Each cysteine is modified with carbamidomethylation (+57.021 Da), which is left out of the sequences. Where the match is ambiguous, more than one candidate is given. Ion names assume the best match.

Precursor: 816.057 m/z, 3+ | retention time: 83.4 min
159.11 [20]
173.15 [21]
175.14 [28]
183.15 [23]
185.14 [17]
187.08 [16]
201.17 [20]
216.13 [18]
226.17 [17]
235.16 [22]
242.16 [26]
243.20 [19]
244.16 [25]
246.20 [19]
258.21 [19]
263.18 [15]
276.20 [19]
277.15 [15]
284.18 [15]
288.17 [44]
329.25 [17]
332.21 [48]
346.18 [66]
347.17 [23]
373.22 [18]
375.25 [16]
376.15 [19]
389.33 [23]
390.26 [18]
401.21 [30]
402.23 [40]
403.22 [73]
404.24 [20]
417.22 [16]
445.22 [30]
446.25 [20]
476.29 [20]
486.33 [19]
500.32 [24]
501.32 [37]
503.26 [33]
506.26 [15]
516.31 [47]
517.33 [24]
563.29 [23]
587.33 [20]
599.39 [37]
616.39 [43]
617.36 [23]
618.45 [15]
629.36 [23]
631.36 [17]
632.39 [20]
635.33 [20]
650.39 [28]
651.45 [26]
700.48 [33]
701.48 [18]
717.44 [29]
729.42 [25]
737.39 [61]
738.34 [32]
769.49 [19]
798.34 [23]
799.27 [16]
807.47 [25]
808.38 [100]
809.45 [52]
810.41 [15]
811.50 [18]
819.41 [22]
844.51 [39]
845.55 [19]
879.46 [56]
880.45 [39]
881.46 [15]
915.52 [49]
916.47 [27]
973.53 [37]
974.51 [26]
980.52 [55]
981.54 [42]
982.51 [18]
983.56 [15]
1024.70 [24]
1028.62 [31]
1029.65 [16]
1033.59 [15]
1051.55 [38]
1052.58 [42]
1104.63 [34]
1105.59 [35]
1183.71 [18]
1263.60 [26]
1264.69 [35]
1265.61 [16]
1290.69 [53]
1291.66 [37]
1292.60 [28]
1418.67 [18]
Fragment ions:
175.14 → y1+ +R
246.20 → y2+ +A
375.25 → y3+ +E
503.26 → y4+ +Q
616.39 → y5+ +L
729.42 → y6+ +I
844.51 → y7+ +D
973.53 → y8+ +E
1104.63 → y9+ +M
1290.69 → y11+ +GE
1418.67 → y12+ +Q
242.16 → b2+ +KL
587.33 → b5+ +ETD
700.48 → b6+ +I
769.49 → b7+ +S[Dehydrated]
1028.62 → b9+ +QM
737.39 → b13++
879.46 → b8-H2O+
701.48 → b6+ M+1
845.55 → y7+ M+1
880.45 → b8-H2O+ M+1
974.51 → y8+ M+1
1029.65 → b9+ M+1
1291.66 → y11+ M+1
Best hit: KLETDIS[Dehydrated]QMQGEMEDILQEAR (more likely than not, 80%)
Observed mass: 2445.149 Da

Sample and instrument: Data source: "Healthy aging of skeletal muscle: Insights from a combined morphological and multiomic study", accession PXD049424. This sample is of Homo sapiens origin. For digestion, trypsin was used. For these measurements the instrument was Orbitrap Fusion Lumos and fragmentation was done by HCD. Fragments were measured at unit resolution, so match them within 0.5 m/z.